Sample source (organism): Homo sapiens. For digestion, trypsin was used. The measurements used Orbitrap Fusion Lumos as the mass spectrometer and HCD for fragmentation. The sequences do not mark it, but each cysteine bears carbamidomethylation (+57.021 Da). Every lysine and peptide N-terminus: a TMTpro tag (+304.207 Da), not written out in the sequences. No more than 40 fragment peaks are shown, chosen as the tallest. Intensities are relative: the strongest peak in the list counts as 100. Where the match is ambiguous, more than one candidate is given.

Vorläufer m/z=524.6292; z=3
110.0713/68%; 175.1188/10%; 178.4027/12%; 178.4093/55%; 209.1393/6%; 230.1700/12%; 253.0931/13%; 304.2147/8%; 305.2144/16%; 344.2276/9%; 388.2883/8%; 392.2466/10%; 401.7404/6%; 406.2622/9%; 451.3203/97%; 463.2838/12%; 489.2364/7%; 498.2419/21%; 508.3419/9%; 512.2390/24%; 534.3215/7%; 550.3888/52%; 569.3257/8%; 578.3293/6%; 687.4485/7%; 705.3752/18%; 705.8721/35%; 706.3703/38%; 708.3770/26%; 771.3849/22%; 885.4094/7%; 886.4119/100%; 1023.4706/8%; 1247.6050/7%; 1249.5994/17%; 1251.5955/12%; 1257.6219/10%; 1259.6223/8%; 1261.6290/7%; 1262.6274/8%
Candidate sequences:
1. MAAEEEKR: 45%
2. MDREERK: 15%
3. TGMNDLNAK: 5%
4. other: 35%
The fragments do not clearly separate these candidates.
Precursor neutral mass: 1570.866 Da
Marked peaks (best match):
ion	m/z
y1 +R	175.1188
y2^2+ +K	304.2147
b3 +MAA	578.3293
intact tag	305.2144
Likely interfering peptide: TYSDDHVK (3+), giving y1 451.3203, y2 550.3888, b2 569.3257, y3 687.4485, b4 771.3849, b5 886.4119, b6 1023.4706